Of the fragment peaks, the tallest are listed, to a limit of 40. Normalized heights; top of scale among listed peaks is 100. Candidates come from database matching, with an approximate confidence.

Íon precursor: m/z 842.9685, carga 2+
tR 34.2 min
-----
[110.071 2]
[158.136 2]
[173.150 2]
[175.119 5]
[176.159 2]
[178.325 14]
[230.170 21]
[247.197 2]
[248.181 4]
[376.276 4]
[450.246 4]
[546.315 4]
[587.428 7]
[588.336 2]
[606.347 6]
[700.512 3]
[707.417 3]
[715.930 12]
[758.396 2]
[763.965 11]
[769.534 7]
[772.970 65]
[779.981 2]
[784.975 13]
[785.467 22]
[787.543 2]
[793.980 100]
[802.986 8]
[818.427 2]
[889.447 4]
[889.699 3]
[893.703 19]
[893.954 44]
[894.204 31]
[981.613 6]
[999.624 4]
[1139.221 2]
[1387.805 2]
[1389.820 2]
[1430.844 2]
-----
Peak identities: 175.119 -> y1, 230.170 -> intact tag, 450.246 -> y3, 587.428 -> b1, 588.336 -> y4-H2O, 606.347 -> y4, 700.512 -> b2, 769.534 -> b3-H3PO4, 793.980 -> prec-H3PO4++, 818.427 -> y6, 981.613 -> b5-H3PO4
Peptide matches:
* (tmt)-K(tmt)IS(ph)PDRFQR | high, 99%
Mass error: -0.2 ppm; Share of listed intensity explained: 36%; Bonds covered: 6 of 8; Measured neutral mass: 1683.922 Da

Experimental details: Organism(s): Mus musculus. Recorded for this sample: strain: C57BL/6J; material: quadriceps muscle; extract: TiO2 phosphopeptide enrichment (acetyl-lysine flow-through); sex: male; mixed groups: young, aged, aged + Corylin, pooled reference. The enzyme used for digestion was trypsin. Measured on Orbitrap Fusion Lumos.